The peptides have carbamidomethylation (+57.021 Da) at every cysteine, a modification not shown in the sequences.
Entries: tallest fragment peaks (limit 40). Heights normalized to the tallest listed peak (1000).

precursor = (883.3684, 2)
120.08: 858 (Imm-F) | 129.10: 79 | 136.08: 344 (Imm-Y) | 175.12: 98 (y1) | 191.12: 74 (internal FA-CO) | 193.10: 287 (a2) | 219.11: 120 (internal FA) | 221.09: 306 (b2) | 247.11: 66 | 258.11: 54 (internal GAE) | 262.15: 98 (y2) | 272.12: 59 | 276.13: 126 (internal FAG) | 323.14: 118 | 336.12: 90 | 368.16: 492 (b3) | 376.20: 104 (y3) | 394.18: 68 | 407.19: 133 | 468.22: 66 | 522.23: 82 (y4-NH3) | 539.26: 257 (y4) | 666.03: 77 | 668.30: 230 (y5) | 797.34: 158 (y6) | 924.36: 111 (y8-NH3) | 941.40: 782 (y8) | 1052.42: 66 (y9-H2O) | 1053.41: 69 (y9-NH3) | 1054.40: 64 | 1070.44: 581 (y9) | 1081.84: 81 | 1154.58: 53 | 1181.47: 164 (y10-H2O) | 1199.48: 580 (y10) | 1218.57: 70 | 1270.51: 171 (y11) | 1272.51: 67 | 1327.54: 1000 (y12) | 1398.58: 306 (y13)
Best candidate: GYFAGAEEGSEEYNSR
Reliability: very high
Chemical formula: C75H104N20O30 | Precursor error: -0.3 ppm | Source protein: STI1 domain-containing protein (Tb06.4F7.320, Q585Z8) | Protein's organism: Trypanosoma brucei | Order not shown by the fragments: G1-Y2, G9-S10

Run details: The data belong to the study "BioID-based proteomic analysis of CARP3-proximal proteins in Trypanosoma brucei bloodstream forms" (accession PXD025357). Species of origin: Trypanosoma brucei. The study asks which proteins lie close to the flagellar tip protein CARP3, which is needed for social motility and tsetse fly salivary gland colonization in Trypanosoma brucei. The sample: material: cells; time: bloodstream form. The proteins had been digested by trypsin. Note that the instrument was Q Exactive. Where isotope peaks gave a fragment's charge, it was converted to its singly charged m/z.